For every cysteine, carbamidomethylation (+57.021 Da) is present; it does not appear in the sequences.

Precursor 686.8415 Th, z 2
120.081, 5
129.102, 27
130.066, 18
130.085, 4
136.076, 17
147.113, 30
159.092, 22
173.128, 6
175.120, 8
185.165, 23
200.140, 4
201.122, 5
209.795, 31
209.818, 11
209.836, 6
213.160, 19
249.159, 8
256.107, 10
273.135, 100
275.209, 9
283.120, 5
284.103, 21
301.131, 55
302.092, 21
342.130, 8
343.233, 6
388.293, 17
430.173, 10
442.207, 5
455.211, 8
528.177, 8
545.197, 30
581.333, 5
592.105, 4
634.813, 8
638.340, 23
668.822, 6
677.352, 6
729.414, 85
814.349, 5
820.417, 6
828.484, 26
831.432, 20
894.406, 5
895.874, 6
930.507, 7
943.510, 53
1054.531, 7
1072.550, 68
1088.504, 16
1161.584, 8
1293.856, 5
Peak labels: y1 +K 147.113, y2 +K 275.209, y3 +I 388.293, y6 +PED 729.414, y7 +V 828.484, y8 +D 943.510, y9 +E 1072.550, b2 +NW 301.131, b3 +E 430.173, b4 +D 545.197, y1-H2O 129.102, y1-NH3 130.085, y9-H2O 1054.531, b2-H2O 283.120, b2-NH3 284.103, b4-NH3 528.177, a2 273.135, internal PED 342.130, internal PEDI 455.211, imm. W 159.092
Proposed sequence: NWEDVPEDIKK (high, 99%)
Mods: none
Precursor error: +1.0 ppm
Explained intensity: 64%
Bond coverage: 7 of 10
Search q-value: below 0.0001
Protein: Fe-S cluster assembly protein SufB (BSQ49_06965, A0A3Q8C9R6)
Location: 93-103
Protein's organism: Liquorilactobacillus hordei
Precursor neutral mass: 1371.668 Da
Residues the ladder does not order: N1-W2, P6-D8

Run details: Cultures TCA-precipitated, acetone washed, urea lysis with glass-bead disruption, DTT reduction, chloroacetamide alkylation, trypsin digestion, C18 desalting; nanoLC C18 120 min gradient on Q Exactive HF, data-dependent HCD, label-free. Recorded for this sample: organism: Liquorilactobacillus hordei; strain: TMW 1.1822; material: whole culture cells; treatment: none (single culture); time: 10 hour; medium: water kefir medium. Digestion protease: trypsin. The peptide ions were fragmented by HCD; the mass spectrometer was Q Exactive HF.